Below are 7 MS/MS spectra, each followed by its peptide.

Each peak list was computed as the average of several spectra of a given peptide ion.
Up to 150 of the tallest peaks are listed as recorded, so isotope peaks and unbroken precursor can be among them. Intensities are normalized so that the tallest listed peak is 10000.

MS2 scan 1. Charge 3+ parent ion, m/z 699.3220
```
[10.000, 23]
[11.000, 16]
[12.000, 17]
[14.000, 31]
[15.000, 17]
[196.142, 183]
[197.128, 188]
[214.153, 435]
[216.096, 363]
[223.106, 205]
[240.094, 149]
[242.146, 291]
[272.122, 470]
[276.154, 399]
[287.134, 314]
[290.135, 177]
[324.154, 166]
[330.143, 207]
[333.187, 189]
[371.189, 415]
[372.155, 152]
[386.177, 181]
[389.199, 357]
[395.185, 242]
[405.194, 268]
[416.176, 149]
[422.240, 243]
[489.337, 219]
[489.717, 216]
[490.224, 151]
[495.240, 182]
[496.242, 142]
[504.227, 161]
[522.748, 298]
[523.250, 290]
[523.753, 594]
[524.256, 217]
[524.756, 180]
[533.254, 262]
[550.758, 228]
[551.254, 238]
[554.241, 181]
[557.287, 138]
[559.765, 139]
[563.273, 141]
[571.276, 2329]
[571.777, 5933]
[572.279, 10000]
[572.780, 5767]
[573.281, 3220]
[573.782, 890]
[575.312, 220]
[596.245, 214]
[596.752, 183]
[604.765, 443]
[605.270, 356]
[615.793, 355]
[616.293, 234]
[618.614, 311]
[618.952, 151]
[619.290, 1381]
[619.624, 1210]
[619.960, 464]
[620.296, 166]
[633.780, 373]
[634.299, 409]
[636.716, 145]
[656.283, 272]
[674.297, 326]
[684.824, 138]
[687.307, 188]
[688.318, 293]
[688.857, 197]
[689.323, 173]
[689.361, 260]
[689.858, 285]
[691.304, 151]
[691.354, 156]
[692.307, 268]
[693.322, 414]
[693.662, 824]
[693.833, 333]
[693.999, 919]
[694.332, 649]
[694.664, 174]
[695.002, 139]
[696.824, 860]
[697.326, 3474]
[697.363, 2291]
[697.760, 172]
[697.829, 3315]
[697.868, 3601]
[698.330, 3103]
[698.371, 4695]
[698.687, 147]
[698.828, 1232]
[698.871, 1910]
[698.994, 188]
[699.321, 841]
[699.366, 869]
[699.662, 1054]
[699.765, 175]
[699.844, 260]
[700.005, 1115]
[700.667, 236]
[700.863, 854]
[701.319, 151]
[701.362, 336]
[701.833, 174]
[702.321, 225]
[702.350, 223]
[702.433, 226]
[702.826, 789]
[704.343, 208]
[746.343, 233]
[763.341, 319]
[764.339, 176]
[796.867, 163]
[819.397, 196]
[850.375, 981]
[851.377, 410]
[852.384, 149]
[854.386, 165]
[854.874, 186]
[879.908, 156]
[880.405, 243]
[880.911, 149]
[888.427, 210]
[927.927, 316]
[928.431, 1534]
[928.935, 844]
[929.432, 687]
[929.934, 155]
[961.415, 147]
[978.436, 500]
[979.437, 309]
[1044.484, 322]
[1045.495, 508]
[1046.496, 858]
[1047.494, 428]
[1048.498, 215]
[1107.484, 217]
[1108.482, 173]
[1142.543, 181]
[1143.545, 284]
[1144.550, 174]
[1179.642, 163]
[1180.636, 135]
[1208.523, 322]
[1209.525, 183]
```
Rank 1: STTVDTSPVTEQSETQEEK [0.99]
Fragment ions: b3-18 272.122, y2 276.154, b3 290.135, b4-18 371.189, b4 389.199, y3 405.194, y8^2 489.717, y8^2 13C 490.224, b5 504.227, y4 533.254, y9^2 554.241, y10-17^2 596.245, y10-17^2 13C 596.752, y10^2 604.765, y10^2 13C 605.270, y5 634.299, b7-18 674.297, b7 692.307, precursor-18^3 693.322, precursor-18^3 13C 693.662, precursor-18^3 13C2 693.999, precursor-18^3 13C3 694.332, precursor^3 699.321, precursor^3 13C 699.662, precursor^3 13C2 700.005, y12^2 702.826, y13^2 746.343, y6 763.341, y6 13C 764.339, y14^2 796.867, y7 850.375, y7 13C 851.377, y7 13C2 852.384, y15^2 854.386, y15^2 13C 854.874, b9 888.427, y8-17 961.415, y8 978.436, y8 13C 979.437, y9 1107.484, y9 13C 1108.482, y10 1208.523, y10 13C 1209.525

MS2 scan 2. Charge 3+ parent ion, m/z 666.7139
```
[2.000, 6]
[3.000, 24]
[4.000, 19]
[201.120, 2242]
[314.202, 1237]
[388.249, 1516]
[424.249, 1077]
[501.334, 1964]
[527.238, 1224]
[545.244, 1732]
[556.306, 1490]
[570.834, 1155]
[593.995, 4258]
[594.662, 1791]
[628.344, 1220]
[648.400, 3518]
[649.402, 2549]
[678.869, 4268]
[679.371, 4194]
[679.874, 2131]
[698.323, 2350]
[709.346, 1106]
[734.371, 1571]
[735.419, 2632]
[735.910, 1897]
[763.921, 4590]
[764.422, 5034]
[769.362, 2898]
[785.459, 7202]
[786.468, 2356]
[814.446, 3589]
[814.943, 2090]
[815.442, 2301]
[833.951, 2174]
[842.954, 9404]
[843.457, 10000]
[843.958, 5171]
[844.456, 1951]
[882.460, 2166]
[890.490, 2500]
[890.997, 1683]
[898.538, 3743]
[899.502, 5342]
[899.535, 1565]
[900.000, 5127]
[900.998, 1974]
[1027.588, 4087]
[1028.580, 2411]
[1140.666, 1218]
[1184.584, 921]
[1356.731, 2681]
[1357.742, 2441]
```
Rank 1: SLLGTGITDIEIHFLQIK [0.99]
Fragment ions: b2 201.120, b3 314.202, y3 388.249, y4 501.334, y9^2 570.834, y10^2 628.344, y5 648.400, y5 13C 649.402, y11^2 678.869, y11^2 13C 679.371, y11^2 13C2 679.874, y12^2 735.419, y12^2 13C 735.910, y13^2 763.921, y13^2 13C 764.422, y6 785.459, y6 13C 786.468, y14^2 814.446, y14^2 13C 814.943, y14^2 13C2 815.442, y15-18^2 833.951, y15^2 842.954, y15^2 13C 843.457, y15^2 13C2 843.958, y15^2 13C3 844.456, y16-18^2 890.490, y16-18^2 13C 890.997, y7 898.538, y16^2 899.502, y7 13C 899.535, y16^2 13C 900.000, y8 1027.588, y8 13C 1028.580, y9 1140.666, y11 1356.731, y11 13C 1357.742

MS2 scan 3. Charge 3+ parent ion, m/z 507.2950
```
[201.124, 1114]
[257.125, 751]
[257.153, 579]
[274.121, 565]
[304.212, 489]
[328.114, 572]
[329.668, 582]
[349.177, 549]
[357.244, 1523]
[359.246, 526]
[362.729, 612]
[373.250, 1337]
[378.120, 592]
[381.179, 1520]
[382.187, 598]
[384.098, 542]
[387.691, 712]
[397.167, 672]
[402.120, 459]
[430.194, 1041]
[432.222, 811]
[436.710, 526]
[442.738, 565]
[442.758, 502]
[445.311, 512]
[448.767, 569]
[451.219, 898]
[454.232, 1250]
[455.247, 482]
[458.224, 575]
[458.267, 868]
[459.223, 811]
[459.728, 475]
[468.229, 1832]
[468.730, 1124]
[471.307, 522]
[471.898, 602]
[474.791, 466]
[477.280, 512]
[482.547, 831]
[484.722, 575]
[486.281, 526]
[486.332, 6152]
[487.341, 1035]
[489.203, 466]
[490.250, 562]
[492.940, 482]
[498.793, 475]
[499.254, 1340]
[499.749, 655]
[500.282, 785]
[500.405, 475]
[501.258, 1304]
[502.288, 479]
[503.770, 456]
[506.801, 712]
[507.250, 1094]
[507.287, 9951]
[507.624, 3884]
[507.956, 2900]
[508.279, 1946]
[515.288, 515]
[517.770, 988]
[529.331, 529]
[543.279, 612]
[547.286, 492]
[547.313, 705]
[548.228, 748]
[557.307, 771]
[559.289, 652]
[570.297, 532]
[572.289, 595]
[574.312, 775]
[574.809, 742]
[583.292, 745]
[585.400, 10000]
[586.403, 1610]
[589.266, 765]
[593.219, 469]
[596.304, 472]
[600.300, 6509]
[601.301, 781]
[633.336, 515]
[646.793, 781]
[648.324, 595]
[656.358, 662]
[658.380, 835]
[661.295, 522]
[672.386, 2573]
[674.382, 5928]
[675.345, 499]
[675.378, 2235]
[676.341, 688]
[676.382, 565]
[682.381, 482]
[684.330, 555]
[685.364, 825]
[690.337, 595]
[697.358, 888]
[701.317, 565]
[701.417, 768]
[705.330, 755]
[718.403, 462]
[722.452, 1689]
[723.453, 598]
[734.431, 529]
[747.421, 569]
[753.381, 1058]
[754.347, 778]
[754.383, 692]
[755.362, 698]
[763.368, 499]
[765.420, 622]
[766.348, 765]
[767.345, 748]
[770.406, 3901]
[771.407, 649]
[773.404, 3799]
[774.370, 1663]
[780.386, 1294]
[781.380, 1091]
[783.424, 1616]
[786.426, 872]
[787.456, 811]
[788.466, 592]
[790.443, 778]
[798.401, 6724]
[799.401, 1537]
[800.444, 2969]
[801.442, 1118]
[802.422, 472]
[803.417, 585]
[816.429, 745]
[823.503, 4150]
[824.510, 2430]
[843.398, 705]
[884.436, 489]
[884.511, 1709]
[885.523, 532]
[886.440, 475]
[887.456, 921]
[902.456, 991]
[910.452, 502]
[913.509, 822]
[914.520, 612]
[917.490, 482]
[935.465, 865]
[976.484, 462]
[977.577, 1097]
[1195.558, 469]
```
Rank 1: RGSELGPTHVLVVR [0.99]
Fragment ions: y2-17 257.153, b7^2 349.177, y3 373.250, b4 430.194, y13^3 455.247, b9-18^2 459.223, b9-18^2 13C 459.728, b9^2 468.229, b9^2 13C 468.730, y4 486.332, y4 13C 487.341, precursor^3 507.287, precursor^3 13C 507.624, precursor^3 13C2 507.956, a5 515.288, b10^2 517.770, b5 543.279, b11^2 574.312, b11^2 13C 574.809, y5 585.400, y5 13C 586.403, b6 600.300, b6 13C 601.301, y13^2 682.381, b7 697.358, y6 722.452, y6 13C 723.453, a8 770.406, a8 13C 771.407, b8-18 780.386, b8-17 781.380, b8 798.401, b8 13C 799.401, y7 823.503, y7 13C 824.510, b9 935.465, y9 977.577

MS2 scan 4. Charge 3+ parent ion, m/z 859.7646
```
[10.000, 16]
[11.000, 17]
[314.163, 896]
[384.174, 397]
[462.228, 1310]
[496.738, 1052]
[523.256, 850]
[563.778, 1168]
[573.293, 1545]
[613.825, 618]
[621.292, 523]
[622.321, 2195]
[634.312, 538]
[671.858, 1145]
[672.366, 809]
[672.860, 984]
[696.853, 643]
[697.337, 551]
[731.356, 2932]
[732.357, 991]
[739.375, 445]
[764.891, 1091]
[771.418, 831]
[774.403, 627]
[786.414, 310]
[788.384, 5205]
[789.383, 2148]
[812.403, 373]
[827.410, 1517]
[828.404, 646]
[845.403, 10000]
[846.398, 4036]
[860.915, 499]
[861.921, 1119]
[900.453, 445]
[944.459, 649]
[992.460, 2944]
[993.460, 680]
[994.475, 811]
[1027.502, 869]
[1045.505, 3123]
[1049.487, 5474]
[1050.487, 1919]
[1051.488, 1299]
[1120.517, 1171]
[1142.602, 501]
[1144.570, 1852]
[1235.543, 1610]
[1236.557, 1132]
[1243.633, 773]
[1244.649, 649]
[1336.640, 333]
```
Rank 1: SIGGSATTVAAEVVVDAGFGGPTASEAR [0.90]
Fragment ions: int(VVD) 314.163, b5-18 384.174, y4 462.228, y10^2 496.738, y6 634.312, y7 731.356, y7 13C 732.357, b9 774.403, y8 788.384, y8 13C 789.383, b10-18 827.410, b10-18 13C 828.404, b10 845.403, b10 13C 846.398, y10 992.460, y10 13C 993.460, y10 13C2 994.475, b12-18 1027.502, b12 1045.505, y11 1049.487, y11 13C 1050.487, y11 13C2 1051.488, y12 1120.517, b13 1144.570, y13 1235.543, y13 13C 1236.557, b14 1243.633, b14 13C 1244.649

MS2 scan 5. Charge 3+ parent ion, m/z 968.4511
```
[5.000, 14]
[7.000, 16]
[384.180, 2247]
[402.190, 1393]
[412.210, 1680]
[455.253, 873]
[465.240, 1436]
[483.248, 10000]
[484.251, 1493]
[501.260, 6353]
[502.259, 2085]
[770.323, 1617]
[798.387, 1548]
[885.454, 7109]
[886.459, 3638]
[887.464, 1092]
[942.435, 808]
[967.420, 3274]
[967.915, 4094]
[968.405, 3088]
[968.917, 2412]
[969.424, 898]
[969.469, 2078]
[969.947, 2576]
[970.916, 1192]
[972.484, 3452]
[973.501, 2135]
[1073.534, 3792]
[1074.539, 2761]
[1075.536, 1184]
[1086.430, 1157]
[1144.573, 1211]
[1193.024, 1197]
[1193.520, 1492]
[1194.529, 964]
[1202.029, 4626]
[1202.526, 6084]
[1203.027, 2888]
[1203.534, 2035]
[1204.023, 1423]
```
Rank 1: SAAATVPAEGSAQEAEDSSATSPAAEEAAVK [0.90]
Fragment ions: b5-18 384.180, b5 402.190, b6-18 483.248, b6-18 13C 484.251, b6 501.260, b6 13C 502.259, b9 798.387, y9 885.454, y9 13C 886.459, y9 13C2 887.464, b11 942.435, y10 972.484, y10 13C 973.501, y11 1073.534, y11 13C 1074.539, y11 13C2 1075.536, y12 1144.573, y25-18^2 1193.024, y25-18^2 13C 1193.520, y25^2 1202.029, y25^2 13C 1202.526, y25^2 13C2 1203.027, y25^2 13C3 1203.534

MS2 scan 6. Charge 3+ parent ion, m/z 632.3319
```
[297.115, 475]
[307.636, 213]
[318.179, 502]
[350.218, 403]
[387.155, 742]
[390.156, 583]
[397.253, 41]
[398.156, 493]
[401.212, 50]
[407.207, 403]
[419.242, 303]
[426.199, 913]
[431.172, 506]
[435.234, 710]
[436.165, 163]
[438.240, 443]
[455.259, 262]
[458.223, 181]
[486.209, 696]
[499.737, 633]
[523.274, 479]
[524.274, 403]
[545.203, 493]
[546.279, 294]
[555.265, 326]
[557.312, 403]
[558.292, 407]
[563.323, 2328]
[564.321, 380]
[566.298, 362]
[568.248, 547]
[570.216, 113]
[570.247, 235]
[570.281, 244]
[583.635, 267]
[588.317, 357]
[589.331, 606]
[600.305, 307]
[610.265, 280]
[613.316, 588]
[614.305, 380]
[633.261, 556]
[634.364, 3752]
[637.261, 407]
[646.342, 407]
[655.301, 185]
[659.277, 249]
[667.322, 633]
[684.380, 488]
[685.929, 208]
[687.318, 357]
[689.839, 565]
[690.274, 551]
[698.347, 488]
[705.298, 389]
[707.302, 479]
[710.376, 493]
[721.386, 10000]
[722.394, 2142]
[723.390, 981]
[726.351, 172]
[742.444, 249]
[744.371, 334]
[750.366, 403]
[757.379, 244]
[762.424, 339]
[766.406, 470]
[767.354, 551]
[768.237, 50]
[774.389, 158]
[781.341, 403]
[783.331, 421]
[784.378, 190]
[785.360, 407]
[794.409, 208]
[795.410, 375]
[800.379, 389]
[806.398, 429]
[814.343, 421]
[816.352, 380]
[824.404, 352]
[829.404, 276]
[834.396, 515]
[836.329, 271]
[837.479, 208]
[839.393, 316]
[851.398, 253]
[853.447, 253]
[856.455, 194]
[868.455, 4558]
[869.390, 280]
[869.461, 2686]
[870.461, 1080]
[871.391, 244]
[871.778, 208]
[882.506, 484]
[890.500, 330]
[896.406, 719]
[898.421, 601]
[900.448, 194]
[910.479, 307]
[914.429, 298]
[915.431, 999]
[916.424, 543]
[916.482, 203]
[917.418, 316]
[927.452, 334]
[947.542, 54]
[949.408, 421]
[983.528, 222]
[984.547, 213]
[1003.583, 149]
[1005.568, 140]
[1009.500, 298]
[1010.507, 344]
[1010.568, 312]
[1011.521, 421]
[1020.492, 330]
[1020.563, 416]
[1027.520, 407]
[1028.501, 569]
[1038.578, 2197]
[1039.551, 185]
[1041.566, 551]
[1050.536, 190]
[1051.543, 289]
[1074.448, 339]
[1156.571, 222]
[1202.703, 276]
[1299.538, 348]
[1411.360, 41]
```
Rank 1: QVVGADTWGLFSAQFLR [0.99]
Fragment ions: int(GLF) 318.179, b5-17 438.240, b5 455.259, y4 563.323, y4 13C 564.321, b6 570.281, y5 634.364, y6 721.386, y6 13C 722.394, y6 13C2 723.390, b8-18 839.393, y7 868.455, y7 13C 869.461, y7 13C2 870.461, b9-18 896.406, b9 914.429, b10-18 1009.500, b10-17 1010.507, b10-17 13C 1011.521, y9-18 1020.563, b10 1027.520, y9 1038.578, b11-18 1156.571

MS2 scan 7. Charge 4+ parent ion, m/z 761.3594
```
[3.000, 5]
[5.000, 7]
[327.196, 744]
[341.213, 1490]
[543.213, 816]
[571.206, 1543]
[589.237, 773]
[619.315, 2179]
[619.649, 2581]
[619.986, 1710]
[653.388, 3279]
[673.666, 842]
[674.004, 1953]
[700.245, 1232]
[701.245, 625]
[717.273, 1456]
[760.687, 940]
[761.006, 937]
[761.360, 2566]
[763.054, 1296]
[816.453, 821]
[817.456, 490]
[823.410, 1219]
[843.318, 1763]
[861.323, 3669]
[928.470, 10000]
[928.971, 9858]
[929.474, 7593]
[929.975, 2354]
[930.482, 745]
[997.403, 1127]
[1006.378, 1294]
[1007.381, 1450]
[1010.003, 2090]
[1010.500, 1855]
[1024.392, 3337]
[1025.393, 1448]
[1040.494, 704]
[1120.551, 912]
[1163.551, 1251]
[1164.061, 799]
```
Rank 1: QGTDWESGYYPLTLHFSEDYPSKPPK [0.90]
Fragment ions: y6^2 327.196, y3 341.213, b5-17 571.206, y16^3 619.315, y16^3 13C 619.649, y16^3 13C2 619.986, y6 653.388, y17^3 673.666, y17^3 13C 674.004, b6-17 700.245, b6-17 13C 701.245, b6 717.273, y7 816.453, y7 13C 817.456, y14^2 823.410, b8-18 843.318, b8 861.323, y16^2 928.470, y16^2 13C 928.971, y16^2 13C2 929.474, y16^2 13C3 929.975, b9-18 1006.378, b9-18 13C 1007.381, y17^2 1010.003, y17^2 13C 1010.500, b9 1024.392, b9 13C 1025.393, y20^2 1163.551, y20^2 13C 1164.061

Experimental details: Source species: Zea mays. Fragmentation method: CID.